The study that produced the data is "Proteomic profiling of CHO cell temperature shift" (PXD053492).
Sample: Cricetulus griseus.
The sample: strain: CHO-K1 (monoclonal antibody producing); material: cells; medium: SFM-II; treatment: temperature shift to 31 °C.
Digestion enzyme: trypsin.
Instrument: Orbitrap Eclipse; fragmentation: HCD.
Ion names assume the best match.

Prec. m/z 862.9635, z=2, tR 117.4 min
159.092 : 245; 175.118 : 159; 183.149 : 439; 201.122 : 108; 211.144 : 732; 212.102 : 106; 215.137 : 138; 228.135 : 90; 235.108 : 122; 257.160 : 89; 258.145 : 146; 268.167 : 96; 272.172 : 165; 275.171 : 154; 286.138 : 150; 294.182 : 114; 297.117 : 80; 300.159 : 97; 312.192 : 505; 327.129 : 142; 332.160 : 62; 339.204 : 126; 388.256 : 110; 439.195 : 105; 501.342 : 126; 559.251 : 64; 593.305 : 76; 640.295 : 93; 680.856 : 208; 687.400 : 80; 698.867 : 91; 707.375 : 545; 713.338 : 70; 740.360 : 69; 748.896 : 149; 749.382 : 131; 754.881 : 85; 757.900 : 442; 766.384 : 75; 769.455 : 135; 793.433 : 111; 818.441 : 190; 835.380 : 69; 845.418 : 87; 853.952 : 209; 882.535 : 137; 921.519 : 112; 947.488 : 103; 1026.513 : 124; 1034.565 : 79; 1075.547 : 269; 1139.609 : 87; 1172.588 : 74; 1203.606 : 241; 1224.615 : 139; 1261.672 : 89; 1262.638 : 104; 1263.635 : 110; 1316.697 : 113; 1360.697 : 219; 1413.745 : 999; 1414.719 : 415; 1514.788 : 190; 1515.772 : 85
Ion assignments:
275.171	y2+ +QK
388.256	y3+ +L
501.342	y4+ +L
687.400	y6+ +AD
818.441	y7+ +M
947.488	y8+ +E
1075.547	y9+ +Q
1203.606	y10+ +Q
1316.697	y11+ +L
1413.745	y12+ +P
707.375	y12++
1514.788	y13+ +T
757.900	y13++
211.144	b2+ +PL
312.192	b3+ +T
257.160	y2-H2O+
258.145	y2-NH3+
593.305	y10-H2O++
698.867	y12-NH3++
748.896	y13-H2O++
749.382	y13-NH3++
294.182	b3-H2O+
183.149	a2+
853.952	p-H2O++
215.137	LT internal
339.204	PLQ internal
Match: PLTPLQQEMADLLQK
Match confidence: near certain
Other contenders: n/a
Mods: none
Chemical formula: C76H129N19O24S
Theoretical neutral mass: 1723.9179 Da
Matched intensity: 59%
Neutral mass: 1723.912 Da